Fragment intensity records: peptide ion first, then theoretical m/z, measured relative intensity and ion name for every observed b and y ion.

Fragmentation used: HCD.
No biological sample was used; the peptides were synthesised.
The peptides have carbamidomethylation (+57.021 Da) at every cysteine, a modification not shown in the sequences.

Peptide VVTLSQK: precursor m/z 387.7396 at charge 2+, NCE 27
m=576.335 h=100 y5
m=362.203 h=24 y3
m=199.144 h=23 b2
m=675.404 h=17 y6
m=475.287 h=9 y4
m=147.113 h=7 y1
m=275.171 h=5 y2
m=300.192 h=2 b3

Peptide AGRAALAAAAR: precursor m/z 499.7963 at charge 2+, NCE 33
m=175.119 h=100 y1
m=714.426 h=93 y8
m=824.474 h=60 b10
m=753.437 h=52 b9
m=643.389 h=51 y7
m=459.267 h=47 y5
m=682.399 h=46 b8
m=285.167 h=43 b3
m=572.352 h=38 y6
m=611.362 h=29 b7
m=341.703 h=22 b8²⁺
m=388.230 h=20 y4
m=377.222 h=18 b9²⁺
m=129.066 h=9 b2
m=435.767 h=9 y9²⁺
m=317.193 h=8 y3

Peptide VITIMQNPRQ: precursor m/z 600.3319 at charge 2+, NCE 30
m=147.076 h=100 y1
m=987.504 h=65 y8
m=773.372 h=52 y6
m=642.332 h=28 y5
m=213.160 h=27 b2
m=886.456 h=18 y7
m=314.207 h=17 b3
m=400.230 h=17 y3
m=514.273 h=17 y4
m=387.190 h=5 y6²⁺
m=303.178 h=2 y2

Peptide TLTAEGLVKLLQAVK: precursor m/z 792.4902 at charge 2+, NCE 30
m=685.424 h=100 y13²⁺
m=215.139 h=61 b2
m=1068.714 h=57 y10
m=634.900 h=45 y12²⁺
m=799.540 h=42 y7
m=147.113 h=38 y1
m=898.608 h=38 y8
m=316.187 h=32 b3
m=1369.841 h=30 y13
m=1197.757 h=29 y11
m=1268.794 h=26 y12
m=671.445 h=25 y6
m=246.181 h=23 y2
m=558.361 h=18 y5
m=445.277 h=16 y4
m=317.218 h=15 y3
m=1011.693 h=15 y9
m=534.861 h=14 y10²⁺
m=599.382 h=14 y11²⁺
m=669.903 h=12 b13²⁺
m=741.966 h=11 y14²⁺
m=1026.619 h=11 b10
m=785.440 h=10 b8
m=1139.703 h=10 b11
m=516.266 h=6 b5
m=573.288 h=6 b6
m=1338.799 h=6 b13
m=1437.868 h=5 b14
m=387.224 h=3 b4